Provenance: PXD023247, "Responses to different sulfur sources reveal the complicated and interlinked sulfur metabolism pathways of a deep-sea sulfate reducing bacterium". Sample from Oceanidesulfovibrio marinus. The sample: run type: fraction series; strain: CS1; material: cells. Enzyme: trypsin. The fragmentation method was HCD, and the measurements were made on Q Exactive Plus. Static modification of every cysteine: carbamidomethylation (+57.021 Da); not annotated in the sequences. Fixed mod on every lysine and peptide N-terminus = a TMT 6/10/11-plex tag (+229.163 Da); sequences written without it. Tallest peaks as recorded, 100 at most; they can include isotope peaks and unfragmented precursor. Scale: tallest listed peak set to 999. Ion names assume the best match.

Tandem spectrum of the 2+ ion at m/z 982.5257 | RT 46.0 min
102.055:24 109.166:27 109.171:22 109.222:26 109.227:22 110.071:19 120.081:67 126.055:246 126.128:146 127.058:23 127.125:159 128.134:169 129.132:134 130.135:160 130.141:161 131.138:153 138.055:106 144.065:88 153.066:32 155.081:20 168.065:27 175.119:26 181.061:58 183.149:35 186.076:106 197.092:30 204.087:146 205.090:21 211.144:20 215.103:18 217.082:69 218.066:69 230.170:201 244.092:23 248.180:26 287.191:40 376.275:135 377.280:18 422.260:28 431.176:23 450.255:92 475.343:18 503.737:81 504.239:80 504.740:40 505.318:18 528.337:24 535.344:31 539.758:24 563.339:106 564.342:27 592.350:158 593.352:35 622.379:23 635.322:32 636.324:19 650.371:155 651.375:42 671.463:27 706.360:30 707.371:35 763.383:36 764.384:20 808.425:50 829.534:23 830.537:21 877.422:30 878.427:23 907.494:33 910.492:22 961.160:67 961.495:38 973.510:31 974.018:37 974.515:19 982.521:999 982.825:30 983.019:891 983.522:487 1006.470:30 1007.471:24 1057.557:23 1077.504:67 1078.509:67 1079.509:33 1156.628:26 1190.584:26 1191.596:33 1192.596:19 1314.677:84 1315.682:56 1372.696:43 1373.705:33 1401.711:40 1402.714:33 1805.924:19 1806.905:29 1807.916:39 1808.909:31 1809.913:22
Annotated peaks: y1 +K = 376.275, y2 +E = 505.318, y3 +S = 592.350, y4 +D = 707.371, y5 +T = 808.425, y6 +V = 907.494, y9 +PYF = 1314.677, y10 +S = 1401.711, b1 +G = 287.191, b2 +Y = 450.255, b3 +L = 563.339, b4 +S = 650.371, b6 +PY = 910.492, b7 +F = 1057.557, b8 +V = 1156.628, b10 +TD = 1372.696, a2 = 422.260, a3 = 535.344, a4 = 622.379, prec-H2O²⁺ = 973.510, prec²⁺ = 982.521, imm. E = 102.055, imm. F = 120.081, cleaved tag = 230.170, reporter = 126.128, reporter = 127.125, reporter = 128.134, reporter = 129.132, reporter = 130.135, reporter = 130.141, reporter = 131.138, y1+i = 377.280, b3+i = 564.342, y3+i = 593.352, b4+i = 651.375, prec-H2O²⁺+i = 974.018, prec-H2O²⁺+2i = 974.515, prec²⁺+i = 983.019, prec²⁺+2i = 983.522, y9+i = 1315.682, b10+i = 1373.705, y10+i = 1402.714
Best hit: GYLSPYFVTDSEK, high, 99%
Modifications: only the fixed ones; Molecular formula: C86[13C]8H140N16[15N]2O27; Theoretical neutral mass: 1963.0344 Da; Error: +1.2 ppm; Explained intensity: 68%; Backbone bonds with an ion: 11 of 12; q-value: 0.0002; Source protein: Chaperonin GroEL (groL, A0A6P1ZMB9); Location: 197-209; Species: Oceanidesulfovibrio marinus; Residues the ladder does not order: P5-Y6